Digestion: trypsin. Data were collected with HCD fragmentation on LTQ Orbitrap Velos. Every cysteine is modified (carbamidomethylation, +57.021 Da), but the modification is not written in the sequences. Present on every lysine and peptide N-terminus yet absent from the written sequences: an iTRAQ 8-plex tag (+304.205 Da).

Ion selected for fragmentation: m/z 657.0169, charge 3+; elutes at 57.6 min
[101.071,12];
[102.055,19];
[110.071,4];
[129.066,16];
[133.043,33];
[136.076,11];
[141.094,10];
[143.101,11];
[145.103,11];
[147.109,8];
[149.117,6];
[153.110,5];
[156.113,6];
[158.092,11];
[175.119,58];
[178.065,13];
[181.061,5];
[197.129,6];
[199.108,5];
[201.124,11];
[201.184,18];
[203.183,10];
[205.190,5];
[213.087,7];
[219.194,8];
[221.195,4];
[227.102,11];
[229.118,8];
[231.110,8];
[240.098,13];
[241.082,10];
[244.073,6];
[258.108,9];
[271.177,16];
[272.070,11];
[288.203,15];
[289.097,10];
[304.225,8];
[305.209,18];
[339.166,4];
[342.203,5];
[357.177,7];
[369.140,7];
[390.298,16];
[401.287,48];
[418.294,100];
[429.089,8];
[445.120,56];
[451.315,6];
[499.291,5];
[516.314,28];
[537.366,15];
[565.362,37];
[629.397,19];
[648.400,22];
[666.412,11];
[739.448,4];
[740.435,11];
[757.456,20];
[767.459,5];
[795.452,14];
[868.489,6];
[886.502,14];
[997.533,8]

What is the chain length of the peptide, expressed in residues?
Number of residues: 13.

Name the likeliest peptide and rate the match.
LFTECQEQLDILR
Conf.: near certain, 99%

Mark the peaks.
101.071 = immonium Q | 102.055 = immonium E | 133.043 = immonium C(cam) | 158.092 = y1-NH3 | 175.119 = y1 | 201.124 = internal LD-CO | 229.118 = internal LD | 240.098 = internal QE-H2O | 258.108 = internal QE | 271.177 = y2-NH3 | 288.203 = y2 | 289.097 = internal CQ | 305.209 = intact tag | 342.203 = internal LDI | 357.177 = internal QLD | 390.298 = a1 | 401.287 = y3 | 418.294 = b1 | 499.291 = y4-NH3 | 516.314 = y4 | 537.366 = a2 | 565.362 = b2 | 629.397 = y5 | 648.400 = b3-H2O | 666.412 = b3 | 739.448 = y6-H2O | 740.435 = y6-NH3 | 757.456 = y6 | 767.459 = a4 | 795.452 = b4 | 868.489 = y7-H2O | 886.502 = y7 | 997.533 = y8-NH3

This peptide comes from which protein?
Protein HIRA (Hira, A0ABK0LY86, Rattus norvegicus), residues 1047 to 1059.

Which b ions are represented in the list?
b1, b2, b3 and b4.